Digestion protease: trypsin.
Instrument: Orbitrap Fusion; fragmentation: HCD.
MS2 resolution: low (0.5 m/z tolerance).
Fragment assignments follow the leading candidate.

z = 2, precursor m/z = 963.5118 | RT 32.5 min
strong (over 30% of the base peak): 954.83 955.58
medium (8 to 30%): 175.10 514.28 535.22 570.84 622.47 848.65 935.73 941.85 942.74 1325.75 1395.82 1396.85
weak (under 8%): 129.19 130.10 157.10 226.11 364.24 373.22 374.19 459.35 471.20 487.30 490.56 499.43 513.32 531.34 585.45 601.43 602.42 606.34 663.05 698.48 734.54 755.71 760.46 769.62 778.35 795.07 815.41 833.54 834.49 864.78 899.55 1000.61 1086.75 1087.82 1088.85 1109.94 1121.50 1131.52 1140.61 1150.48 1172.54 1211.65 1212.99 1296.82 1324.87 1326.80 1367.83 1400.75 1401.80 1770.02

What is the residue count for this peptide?
Peptide length = 22 residues.

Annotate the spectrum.
175.10  y1
531.34  y5
602.42  y6
1086.75  y12
1325.75  y15
1396.85  y16
734.54  y17^2
1770.02  y21
459.35  b5
601.43  b7
1140.61  b14
1211.65  b15
1324.87  b16
1395.82  b17
157.10  y1-H2O
514.28  y5-NH3
585.45  y6-NH3
226.11  b2-H2O
129.19  a1
899.55  a11
1296.82  a16
1367.83  a17
535.22  b13^2 or y12-H2O^2
954.83  precursor-H2O^2
1326.80  y15+i

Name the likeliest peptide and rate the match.
RSGASAAPAASAAAALAPSATR
ID confidence: 99%
Runners-up: none